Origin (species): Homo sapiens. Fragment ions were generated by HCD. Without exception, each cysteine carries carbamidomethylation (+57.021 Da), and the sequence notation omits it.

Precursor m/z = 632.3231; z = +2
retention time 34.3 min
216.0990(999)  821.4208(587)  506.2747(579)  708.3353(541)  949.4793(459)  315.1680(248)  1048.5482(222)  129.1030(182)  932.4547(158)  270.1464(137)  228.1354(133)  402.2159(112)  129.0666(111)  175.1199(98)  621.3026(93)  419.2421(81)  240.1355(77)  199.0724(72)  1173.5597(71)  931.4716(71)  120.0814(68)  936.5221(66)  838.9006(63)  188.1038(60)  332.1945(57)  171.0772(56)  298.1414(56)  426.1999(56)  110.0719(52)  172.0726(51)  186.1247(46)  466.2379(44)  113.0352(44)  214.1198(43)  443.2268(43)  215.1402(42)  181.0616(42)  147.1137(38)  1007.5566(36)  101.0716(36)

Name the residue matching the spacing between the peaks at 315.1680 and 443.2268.
Here the gap is 128.0588, a match for glutamine (Q) with its residue mass of 128.0586.

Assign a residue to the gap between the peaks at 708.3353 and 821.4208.
The two peaks differ by 113.0855; this matches leucine or isoleucine (L/I), residue mass 113.0841.

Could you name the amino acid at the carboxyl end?
Arginine, i.e. R.

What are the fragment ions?
101.0716 [Imm-Q]; 120.0814 [Imm-F]; 175.1199 [y1]; 186.1247 [int(NV-28)]; 188.1038 [a2]; 199.0724 [b2-17]; 214.1198 [int(NV)]; 216.0990 [b2]; 228.1354 [int(VQ)]; 298.1414 [b3-17]; 315.1680 [b3]; 402.2159 [y3-17]; 419.2421 [y3]; 426.1999 [b4-17]; 443.2268 [b4]; 466.2379 [y8-18^2+]; 506.2747 [y4]; 621.3026 [y5]; 708.3353 [y6]; 821.4208 [y7]; 931.4716 [y8-18]; 932.4547 [y8-17]; 949.4793 [y8]; 1048.5482 [y9]

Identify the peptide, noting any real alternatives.
TNVQISDSPFR
Estimated confidence: 99%

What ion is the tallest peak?
That peak, m/z 216.0990, is b2: the first 2 residues (TN), charge 1+.